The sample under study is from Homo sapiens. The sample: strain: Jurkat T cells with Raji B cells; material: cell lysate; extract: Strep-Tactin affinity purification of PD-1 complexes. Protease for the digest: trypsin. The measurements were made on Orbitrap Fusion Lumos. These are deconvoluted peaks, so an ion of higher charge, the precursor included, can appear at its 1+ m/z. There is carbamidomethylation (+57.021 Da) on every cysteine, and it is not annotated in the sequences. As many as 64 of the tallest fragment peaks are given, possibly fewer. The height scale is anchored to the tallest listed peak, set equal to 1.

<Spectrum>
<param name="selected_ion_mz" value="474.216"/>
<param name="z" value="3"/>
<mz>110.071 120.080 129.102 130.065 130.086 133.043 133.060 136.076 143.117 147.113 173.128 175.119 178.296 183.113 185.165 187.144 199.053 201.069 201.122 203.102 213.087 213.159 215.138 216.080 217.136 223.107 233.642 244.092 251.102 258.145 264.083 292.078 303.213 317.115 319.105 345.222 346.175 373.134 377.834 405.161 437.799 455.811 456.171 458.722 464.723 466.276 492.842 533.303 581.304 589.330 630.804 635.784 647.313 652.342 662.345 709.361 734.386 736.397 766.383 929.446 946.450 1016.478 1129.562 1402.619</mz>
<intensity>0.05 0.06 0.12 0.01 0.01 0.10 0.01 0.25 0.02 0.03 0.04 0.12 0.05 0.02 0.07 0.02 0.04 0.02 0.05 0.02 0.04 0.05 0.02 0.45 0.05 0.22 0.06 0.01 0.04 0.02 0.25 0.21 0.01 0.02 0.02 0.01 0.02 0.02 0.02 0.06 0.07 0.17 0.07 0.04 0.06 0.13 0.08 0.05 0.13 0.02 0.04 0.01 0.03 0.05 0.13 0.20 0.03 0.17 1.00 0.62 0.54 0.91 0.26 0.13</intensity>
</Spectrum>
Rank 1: CMISYGGADYKR, probability 99%
Modifications: only the fixed ones; Molecular formula: C60H93N17O19S2; Monoisotopic mass: 1419.6275 Da; Share of listed intensity explained: 63%; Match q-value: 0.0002; Source protein: Programmed cell death 1 ligand 1 (CD274, Q9NZQ7); Protein's organism: Homo sapiens
Fragment matches:
ion	m/z
a1	133.043
immonium Y	136.076
int IS-CO	173.128
y1	175.119
int IS-H2O	183.113
int IS	201.122
int SY-CO	223.107
y3^2	233.642
int GAD	244.092
int SY	251.102
a2	264.083
b2	292.078
y2	303.213
y6-H2O^2	346.175
b3	405.161
y3	466.276
y4	581.304
y11^2	630.804
y5	652.342
y6	709.361
y7	766.383
y8	929.446
y9	1016.478
y10	1129.562